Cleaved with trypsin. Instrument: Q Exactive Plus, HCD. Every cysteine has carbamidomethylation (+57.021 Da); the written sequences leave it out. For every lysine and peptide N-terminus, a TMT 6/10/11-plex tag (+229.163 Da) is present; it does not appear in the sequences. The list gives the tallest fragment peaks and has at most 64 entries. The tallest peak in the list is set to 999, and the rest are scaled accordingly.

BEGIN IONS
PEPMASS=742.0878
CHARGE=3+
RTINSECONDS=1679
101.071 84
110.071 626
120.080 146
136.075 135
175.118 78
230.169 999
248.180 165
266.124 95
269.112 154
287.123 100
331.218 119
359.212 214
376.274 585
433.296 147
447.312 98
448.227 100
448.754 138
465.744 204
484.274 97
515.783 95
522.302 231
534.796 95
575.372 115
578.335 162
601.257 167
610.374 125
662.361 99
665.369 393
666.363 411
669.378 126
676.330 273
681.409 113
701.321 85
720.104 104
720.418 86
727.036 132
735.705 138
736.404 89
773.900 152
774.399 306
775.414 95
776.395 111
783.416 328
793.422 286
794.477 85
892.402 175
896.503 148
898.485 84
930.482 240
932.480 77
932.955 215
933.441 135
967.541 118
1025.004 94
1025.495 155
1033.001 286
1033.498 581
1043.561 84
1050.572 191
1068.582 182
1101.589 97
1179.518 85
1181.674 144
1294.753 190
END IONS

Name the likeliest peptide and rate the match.
PLNDNIATLLHQSSDK, 90%

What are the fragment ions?
101.071 imm Q
110.071 imm H
230.169 tag ion
376.274 y1+
465.744 y6++
578.335 y3+
665.369 y4+
669.378 b4+
736.404 parent-NH3+++
775.414 y5-H2O+
776.395 y5-NH3+
783.416 b5+
793.422 y5+
896.503 b6+
930.482 y6+
967.541 b7+
1043.561 y7+
1050.572 b8-H2O+
1068.582 b8+
1181.674 b9+
1294.753 b10+

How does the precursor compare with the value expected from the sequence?
Against the calculated m/z of 742.0828, the error is +6.8 ppm.

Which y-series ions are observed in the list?
y1, y3, y4, y5, y6 and y7.